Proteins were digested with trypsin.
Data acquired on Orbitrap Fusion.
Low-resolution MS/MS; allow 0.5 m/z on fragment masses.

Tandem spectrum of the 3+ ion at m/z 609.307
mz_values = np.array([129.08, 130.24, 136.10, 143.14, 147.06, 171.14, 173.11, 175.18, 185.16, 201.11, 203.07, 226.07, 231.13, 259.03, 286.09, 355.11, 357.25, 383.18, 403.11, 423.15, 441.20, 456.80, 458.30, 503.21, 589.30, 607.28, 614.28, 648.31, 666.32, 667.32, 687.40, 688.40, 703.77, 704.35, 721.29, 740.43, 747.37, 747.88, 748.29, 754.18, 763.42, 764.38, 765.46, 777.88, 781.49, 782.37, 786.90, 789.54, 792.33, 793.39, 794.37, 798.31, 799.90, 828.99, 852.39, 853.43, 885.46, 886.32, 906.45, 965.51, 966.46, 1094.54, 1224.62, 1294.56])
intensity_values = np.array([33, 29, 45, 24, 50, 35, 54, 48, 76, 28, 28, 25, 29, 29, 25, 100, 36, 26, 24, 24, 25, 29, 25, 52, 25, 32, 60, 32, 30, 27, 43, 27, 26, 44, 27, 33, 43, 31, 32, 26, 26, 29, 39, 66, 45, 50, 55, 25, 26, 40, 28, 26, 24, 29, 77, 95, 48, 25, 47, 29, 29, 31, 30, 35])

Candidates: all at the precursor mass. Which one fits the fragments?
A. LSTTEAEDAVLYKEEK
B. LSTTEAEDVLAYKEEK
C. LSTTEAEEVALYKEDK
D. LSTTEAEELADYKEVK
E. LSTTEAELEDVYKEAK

(D)
Matched ions (b and y): 7 for A, 8 for B, 7 for C, 11 for D and 8 for E.

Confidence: 99%
Assignments:
- 129.08: y1-H2O+
- 136.10: Imm-Y
- 147.06: y1+
- 173.11: a2+
- 201.11: b2+
- 403.11: b4+
- 503.21: y4+
- 648.31: y11++ or y5-H2O+
- 666.32: y5+
- 703.77: y12-NH3++ or y12-H2O++
- 764.38: y6-NH3+
- 781.49: y6+
- 852.39: y7+
- 965.51: y8+
- 1094.54: y9+
- 1294.56: y11+